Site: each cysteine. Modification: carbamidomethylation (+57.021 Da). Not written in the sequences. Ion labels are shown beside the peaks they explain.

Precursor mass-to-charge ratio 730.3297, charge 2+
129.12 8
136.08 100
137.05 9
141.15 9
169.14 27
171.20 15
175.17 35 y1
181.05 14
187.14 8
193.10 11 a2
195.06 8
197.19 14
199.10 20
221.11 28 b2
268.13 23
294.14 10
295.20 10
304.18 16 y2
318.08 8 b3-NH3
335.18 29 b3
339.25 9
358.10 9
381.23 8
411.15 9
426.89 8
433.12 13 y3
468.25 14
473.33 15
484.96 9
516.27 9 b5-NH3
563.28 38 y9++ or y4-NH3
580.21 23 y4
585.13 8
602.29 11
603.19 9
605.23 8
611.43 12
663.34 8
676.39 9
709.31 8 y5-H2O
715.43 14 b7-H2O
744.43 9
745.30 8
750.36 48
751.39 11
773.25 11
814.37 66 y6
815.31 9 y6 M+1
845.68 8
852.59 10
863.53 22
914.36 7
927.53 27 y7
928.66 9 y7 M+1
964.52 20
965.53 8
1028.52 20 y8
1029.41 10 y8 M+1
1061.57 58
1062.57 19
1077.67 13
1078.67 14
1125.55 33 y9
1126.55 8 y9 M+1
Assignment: YGNPTISM[Oxidation]FEER 99%
Modified residues: oxidation on M8 | Theoretical neutral mass: 1458.6449 Da | Matched intensity: 38% | Bonds covered: 9 of 11 | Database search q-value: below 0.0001 | From protein: O-succinylhomoserine sulfhydrylase (metZ, I7FEA6) | Protein's organism: Mycolicibacterium smegmatis | Neutral mass: 1458.645 Da

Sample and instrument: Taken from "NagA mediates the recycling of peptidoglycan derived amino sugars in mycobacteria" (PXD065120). The sample material stems from Mycolicibacterium smegmatis. Experimental condition: material: whole cells; medium: Middlebrook 7H9; time: mid-exponential phase (OD600 0.8); genotype: nagA deletion mutant. The digesting enzyme was trypsin. MS instrument: Orbitrap Fusion. Fragment masses are of low resolution, good to about 0.5 m/z.